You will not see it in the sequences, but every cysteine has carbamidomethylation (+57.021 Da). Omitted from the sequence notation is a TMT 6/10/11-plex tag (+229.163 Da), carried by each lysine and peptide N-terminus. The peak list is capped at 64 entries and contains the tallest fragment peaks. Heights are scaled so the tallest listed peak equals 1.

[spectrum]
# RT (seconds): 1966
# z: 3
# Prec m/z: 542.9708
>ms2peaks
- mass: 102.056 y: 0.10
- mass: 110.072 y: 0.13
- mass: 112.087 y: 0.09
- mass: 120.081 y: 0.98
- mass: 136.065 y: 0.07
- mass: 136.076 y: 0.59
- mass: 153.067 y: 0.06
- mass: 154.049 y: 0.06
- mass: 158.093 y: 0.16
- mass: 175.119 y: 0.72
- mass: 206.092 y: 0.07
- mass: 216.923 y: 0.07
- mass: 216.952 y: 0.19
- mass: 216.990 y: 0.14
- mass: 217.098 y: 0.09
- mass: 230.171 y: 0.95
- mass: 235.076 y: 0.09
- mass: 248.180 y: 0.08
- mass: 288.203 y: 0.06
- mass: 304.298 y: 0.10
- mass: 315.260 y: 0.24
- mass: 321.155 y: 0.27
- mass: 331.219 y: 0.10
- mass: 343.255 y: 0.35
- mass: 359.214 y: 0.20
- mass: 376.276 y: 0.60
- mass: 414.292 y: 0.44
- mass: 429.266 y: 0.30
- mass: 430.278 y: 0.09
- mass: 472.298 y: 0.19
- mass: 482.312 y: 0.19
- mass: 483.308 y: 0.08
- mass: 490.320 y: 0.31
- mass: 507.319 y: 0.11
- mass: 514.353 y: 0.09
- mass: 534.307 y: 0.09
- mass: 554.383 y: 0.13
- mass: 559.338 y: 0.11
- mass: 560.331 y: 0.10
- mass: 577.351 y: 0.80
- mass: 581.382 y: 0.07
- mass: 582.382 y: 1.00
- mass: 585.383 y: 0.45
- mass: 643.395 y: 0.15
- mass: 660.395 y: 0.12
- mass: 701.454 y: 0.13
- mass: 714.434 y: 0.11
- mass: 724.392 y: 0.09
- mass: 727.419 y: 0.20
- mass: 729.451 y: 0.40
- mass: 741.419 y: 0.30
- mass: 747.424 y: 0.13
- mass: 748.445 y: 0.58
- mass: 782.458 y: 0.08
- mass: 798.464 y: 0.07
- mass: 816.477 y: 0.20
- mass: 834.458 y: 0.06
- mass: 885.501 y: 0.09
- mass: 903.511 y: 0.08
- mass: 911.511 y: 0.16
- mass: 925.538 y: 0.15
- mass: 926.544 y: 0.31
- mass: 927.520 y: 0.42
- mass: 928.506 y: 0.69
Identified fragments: imm F = 120.08, intact tag = 230.17, a1 = 315.26, b1 = 343.26, y1 = 376.28, b2 = 414.29, y2 = 490.32, a4 = 554.38, y3-H2O = 559.34, y3 = 577.35, b4 = 582.38, a5 = 701.45, y4 = 724.39, b5 = 729.45, y5-CH4SO = 747.42, b6-H2O = 798.46, b6 = 816.48, y6-CH4SO = 834.46, b7-H2O = 885.50, b7 = 903.51
Proposed peptide: IAPAFSSM[Oxidation]SNK
Conf.: 0.99
Alternative assignments: n/a
Modifications: oxidation on M8
Calculated mass: 1625.8853 Da
Error: +3.3 ppm
Share of listed intensity explained: 46%
Bond coverage: 9 of 10
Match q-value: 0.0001
Source protein: Thioredoxin-like protein 1 (Txnl1, Q920J4)
Location: 40-50
Taxon: Rattus norvegicus

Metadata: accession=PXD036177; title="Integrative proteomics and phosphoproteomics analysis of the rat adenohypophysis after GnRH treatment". Organism of origin: Rattus norvegicus. The sample: material: adenohypophysis; multiplexed conditions: negative control and GnRH (gonadorelin) treated. Enzyme: trypsin. Instrument: Q Exactive HF (fragmentation by HCD).